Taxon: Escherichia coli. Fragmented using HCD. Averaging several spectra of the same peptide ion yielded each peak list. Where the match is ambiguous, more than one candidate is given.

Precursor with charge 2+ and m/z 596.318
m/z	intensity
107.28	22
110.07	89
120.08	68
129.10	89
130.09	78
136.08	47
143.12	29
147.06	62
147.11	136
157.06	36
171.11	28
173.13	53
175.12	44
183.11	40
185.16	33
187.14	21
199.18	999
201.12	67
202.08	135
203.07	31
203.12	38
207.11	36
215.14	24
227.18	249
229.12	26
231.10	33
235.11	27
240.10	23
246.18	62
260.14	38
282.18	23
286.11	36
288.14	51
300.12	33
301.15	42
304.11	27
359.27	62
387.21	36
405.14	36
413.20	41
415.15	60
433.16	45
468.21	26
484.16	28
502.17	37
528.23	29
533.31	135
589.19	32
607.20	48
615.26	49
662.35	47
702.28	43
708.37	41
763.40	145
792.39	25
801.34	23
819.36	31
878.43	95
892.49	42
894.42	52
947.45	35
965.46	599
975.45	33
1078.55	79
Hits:
1) LLSDTEC[Propionamide]LVK (near certain)
PTMs: propionamide on C7; Molecular formula: C51H90N12O18S; Theoretical neutral mass: 1190.6217 Da; Protein match: Phosphoribosylaminoimidazole-succinocarboxamide synthase (purC, P0A7D7); Position in protein: 73-82
Fragment matches: y1-H2O = 129.10 | y1-NH3 = 130.09 | y1 = 147.11 | int(LS-CO) = 173.13 | int(LS-H2O) = 183.11 | a2 = 199.18 | int(LS) = 201.12 | int(SD) = 203.07 | b2 = 227.18 | int(TE) = 231.10 | y2 = 246.18 | int(C[Propionamide]L-CO) = 260.14 | int(SDT-H2O) = 286.11 | int(C[Propionamide]L) = 288.14 | int(SDT) = 304.11 | y3 = 359.27 | int(C[Propionamide]LV) = 387.21 | int(TEC[Propionamide]) = 405.14 | int(SDTE) = 433.16 | y4 = 533.31 | y5 = 662.35 | y6 = 763.40 | y7 = 878.43 | y8-H2O = 947.45 | y8 = 965.46 | y9 = 1078.55